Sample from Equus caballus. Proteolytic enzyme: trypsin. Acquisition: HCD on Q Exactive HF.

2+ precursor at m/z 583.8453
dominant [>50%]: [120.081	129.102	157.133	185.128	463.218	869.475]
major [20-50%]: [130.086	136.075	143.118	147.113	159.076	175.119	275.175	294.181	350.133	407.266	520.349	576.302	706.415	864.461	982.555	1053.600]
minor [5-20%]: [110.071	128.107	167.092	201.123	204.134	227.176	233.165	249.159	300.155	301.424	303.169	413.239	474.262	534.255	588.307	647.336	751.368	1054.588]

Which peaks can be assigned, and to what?
147.113: y(1), 294.181: y(2), 407.266: y(3), 520.349: y(4), 706.415: y(5), 869.475: y(6), 982.555: y(7), 1053.600: y(8), 185.128: b(2), 647.336: b(5), 129.102: y(1)-H2O, 130.086: y(1)-NH3, 157.133: a(2), 227.176: int LL, 300.155: int E[+57.0215]L, 350.133: int YE[+57.0215], 413.239: int E[+57.0215]LL, 463.218: int IYE[+57.0215], 534.255: int AIYE[+57.0215], 576.302: int IYE[+57.0215]L, 120.081: imm. F, 136.075: imm. Y

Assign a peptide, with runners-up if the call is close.
IAIYE[+57.0215]LLFK
Estimated probability: 90%

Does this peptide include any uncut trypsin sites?
None present.

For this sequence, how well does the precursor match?
Error in ppm: +1.2 (calculated m/z 583.8446).

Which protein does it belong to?
Small ribosomal subunit protein eS10 (RPS10, A0A9L0SJ19), residues 94 to 102.

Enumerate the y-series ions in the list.
y1, y2, y3, y4, y5, y6, y7 and y8.